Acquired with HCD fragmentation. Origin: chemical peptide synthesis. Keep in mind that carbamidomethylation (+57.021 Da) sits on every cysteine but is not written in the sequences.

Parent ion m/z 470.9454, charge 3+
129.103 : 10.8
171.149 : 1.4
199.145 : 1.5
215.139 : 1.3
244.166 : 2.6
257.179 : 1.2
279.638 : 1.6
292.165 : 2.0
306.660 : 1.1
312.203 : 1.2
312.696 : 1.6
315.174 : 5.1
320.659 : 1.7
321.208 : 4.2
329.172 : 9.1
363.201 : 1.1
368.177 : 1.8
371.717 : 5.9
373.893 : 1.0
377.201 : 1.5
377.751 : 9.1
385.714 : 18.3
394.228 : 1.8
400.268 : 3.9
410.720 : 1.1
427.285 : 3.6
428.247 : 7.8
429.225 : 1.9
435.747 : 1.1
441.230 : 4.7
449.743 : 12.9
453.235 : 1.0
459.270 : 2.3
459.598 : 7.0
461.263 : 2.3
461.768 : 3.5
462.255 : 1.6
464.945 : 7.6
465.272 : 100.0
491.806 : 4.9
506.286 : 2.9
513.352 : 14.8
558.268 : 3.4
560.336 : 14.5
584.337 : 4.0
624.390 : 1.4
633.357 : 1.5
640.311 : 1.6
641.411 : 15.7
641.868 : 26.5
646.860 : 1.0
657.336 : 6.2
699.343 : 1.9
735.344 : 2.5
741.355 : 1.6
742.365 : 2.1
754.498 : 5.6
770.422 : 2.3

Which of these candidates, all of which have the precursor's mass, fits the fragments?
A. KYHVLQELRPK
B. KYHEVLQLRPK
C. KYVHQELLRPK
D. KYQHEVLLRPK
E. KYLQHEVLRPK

It is B, KYHEVLQLRPK.

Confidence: 99%
Identified fragments: y2 +PK 244.166, y3 +R 400.268, y4 +L 513.352, y4^2 257.179, y5 +Q 641.411, y5^2 321.208, y6 +L 754.498, y6^2 377.751, y7^2 +V 427.285, y8^2 +E 491.806, y9^2 +H 560.336, y9^3 373.893, y10^2 +Y 641.868, y10^3 428.247, b2 +KY 292.165, b3 +H 429.225, b4 +E 558.268, b4^2 279.638, b5 +V 657.336, b5^2 329.172, b6 +L 770.422, b6^2 385.714, b7^2 +Q 449.743, b8^2 +L 506.286, b9^2 +R 584.337, y1-18 129.103, y5-17^2 312.696, y10-17^2 633.357, b5-17 640.311, b5-17^2 320.659, b6-17^2 377.201, b7-17^2 441.230, parent-18^3 464.945, parent-17^3 465.272